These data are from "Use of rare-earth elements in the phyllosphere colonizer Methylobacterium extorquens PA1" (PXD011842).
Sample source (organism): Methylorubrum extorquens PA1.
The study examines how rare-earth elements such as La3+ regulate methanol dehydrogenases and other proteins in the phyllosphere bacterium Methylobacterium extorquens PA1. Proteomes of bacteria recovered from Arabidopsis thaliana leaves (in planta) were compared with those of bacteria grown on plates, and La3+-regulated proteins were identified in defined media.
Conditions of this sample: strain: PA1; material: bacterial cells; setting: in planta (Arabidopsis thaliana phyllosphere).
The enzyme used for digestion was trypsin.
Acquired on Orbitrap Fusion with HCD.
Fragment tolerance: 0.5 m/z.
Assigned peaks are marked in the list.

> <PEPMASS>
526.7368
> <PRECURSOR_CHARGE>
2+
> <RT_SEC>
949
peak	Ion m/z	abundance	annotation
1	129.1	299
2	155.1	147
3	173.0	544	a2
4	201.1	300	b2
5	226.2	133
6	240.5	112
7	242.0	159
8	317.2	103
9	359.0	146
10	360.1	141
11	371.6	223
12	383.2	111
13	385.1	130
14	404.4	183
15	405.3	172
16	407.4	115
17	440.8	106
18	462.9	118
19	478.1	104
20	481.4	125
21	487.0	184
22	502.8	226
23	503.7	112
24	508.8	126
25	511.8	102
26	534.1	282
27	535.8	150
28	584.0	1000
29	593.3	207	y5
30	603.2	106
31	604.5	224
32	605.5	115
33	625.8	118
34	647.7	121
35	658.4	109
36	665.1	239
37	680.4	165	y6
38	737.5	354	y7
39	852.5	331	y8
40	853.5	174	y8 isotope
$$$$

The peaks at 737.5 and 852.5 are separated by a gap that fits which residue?
Difference 115.0, in line with aspartate (D) (residue mass 115.0).

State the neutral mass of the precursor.
1051.459 Da, from (m/z − 1.00728) × 2.

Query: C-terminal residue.
Proline, i.e. P.

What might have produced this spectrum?
AEDGSAYRSP (0.99)

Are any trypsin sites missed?
missed=1; after R8.

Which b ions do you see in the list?
b2.